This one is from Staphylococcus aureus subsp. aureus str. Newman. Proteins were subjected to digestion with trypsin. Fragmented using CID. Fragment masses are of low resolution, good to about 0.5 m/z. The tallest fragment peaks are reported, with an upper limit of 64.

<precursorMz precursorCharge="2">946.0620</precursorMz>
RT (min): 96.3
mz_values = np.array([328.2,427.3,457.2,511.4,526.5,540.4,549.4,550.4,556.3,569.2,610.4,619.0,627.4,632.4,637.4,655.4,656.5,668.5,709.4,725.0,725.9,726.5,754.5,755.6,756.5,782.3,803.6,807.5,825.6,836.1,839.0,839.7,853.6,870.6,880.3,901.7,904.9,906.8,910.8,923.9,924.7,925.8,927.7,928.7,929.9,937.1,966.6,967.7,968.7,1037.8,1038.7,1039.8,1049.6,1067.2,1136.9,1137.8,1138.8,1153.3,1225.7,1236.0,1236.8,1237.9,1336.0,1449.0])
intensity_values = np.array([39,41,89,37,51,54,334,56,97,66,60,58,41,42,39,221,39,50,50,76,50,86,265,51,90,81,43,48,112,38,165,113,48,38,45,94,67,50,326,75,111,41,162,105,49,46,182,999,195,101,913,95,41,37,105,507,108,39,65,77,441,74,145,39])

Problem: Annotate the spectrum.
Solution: 967.7 -> y_9; 1038.7 -> y_10; 1137.8 -> y_11; 1236.8 -> y_12; 549.4 -> y_5; 754.5 -> b_7; 655.4 -> b_6; 968.7 -> y_9 13C; 839.0 -> y_16 2+; 1336.0 -> y_13; 825.6 -> a_8; 924.7 -> b_9; 1138.8 -> y_11 13C; 556.3 -> b_5; 1039.8 -> y_10 13C; 756.5 -> y_7; 726.5 -> a_7; 725.0 -> y_14 2+; 1237.9 -> y_12 13C; 619.0 -> y_12 2+; 550.4 -> y_5 13C; 755.6 -> b_7 13C; 937.1 -> p-H2O 2+; 925.8 -> b_9 13C; 627.4 -> a_6; 1449.0 -> y_14; 637.4 -> b_6-H2O; 328.2 -> b_3; 656.5 -> b_6 13C; 870.6 -> y_8

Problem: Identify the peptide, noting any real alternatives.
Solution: VDLDLVVVAPNAK[+8.0142]PPVAR[+10.0083] (confidence 99%)

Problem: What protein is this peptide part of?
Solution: Translation initiation factor IF-3 (infC, A6QHL4), residues 45 to 62.

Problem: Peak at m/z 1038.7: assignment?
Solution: The ion y_10 accounts for m/z 1038.7: the last 10 residues (APNAKPPVAR), charge 1+.

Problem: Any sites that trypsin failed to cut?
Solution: None.